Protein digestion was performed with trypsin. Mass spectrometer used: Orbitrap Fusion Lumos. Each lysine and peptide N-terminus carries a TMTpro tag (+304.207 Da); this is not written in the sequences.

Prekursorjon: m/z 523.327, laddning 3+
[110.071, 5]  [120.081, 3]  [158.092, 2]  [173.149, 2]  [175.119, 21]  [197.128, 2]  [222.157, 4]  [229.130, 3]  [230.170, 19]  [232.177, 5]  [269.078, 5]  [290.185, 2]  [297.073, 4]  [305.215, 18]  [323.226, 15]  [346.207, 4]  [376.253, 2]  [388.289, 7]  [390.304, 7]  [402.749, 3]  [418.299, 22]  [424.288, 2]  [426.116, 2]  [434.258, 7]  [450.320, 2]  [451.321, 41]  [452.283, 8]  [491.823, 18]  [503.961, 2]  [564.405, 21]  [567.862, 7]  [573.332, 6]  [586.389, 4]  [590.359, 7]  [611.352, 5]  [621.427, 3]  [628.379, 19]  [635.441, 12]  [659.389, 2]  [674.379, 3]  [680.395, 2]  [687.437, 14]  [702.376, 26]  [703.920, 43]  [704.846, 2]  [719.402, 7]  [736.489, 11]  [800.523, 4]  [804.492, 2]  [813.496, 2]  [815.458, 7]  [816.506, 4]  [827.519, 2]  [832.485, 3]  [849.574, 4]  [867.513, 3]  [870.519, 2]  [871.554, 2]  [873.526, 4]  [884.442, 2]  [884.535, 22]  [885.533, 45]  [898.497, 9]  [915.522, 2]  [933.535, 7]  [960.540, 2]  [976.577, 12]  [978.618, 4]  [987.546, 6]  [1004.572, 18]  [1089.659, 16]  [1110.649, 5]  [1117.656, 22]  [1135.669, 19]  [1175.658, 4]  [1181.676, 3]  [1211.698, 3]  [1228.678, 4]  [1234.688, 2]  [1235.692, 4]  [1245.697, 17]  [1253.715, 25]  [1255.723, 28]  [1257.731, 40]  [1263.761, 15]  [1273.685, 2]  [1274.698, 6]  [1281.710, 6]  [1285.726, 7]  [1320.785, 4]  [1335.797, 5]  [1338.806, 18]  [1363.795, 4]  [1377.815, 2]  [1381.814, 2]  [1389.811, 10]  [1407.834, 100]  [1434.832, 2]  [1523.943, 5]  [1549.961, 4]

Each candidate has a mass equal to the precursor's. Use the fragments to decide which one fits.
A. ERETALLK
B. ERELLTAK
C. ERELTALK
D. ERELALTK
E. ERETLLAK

Answer: C
Matching the b and y ions to the spectrum gives 10 for A, 10 for B, 14 for C, 10 for D and 10 for E.

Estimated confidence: 99%
Annotation: 305.215 (intact tag); 434.258 (b_1); 451.321 (y_1); 564.405 (y_2); 567.862 (y_7²⁺); 573.332 (b_2-NH3); 590.359 (b_2); 635.441 (y_3); 702.376 (b_3-NH3); 719.402 (b_3); 736.489 (y_4); 804.492 (a_4); 815.458 (b_4-NH3); 832.485 (b_4); 849.574 (y_5); 915.522 (b_5-H2O); 933.535 (b_5); 976.577 (a_6); 978.618 (y_6); 987.546 (b_6-NH3); 1004.572 (b_6); 1089.659 (a_7); 1117.656 (b_7)